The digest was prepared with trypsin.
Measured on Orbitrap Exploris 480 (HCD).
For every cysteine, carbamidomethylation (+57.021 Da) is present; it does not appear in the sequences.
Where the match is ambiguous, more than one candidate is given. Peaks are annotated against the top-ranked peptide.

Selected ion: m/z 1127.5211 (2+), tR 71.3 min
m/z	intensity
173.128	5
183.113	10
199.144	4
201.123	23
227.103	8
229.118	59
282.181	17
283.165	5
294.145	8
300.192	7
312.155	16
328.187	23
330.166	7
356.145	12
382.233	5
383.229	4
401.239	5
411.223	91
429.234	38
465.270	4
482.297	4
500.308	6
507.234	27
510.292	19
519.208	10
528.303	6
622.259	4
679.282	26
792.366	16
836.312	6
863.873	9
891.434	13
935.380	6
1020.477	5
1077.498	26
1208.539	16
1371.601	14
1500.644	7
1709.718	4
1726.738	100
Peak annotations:
507.234 y(4)
622.259 y(5)
679.282 y(6)
792.366 y(7)
891.434 y(8)
1020.477 y(9)
1077.498 y(10)
1208.539 y(11)
1371.601 y(12)
1500.644 y(13)
1726.738 y(15)
863.873 y(15)++
229.118 b(2)
328.187 b(3)
429.234 b(4)
528.303 b(5)
1709.718 y(15)-NH3
411.223 b(4)-H2O
510.292 b(5)-H2O
201.123 a(2)
300.192 a(3)
401.239 a(4)
500.308 a(5)
227.103 int PE
312.155 int EVT-H2O
330.166 int EVT
356.145 int PEE
519.208 int PEEY
Interpretation: VEVTVPEEYMGEVIGDMNSR
Reliability: confident, 99%
Modifications: none
Molecular formula: C95H152N24O35S2
Theoretical neutral mass: 2253.0293 Da
Precursor mass error: -0.7 ppm
Explained intensity: 88%
Bond coverage: 14 of 19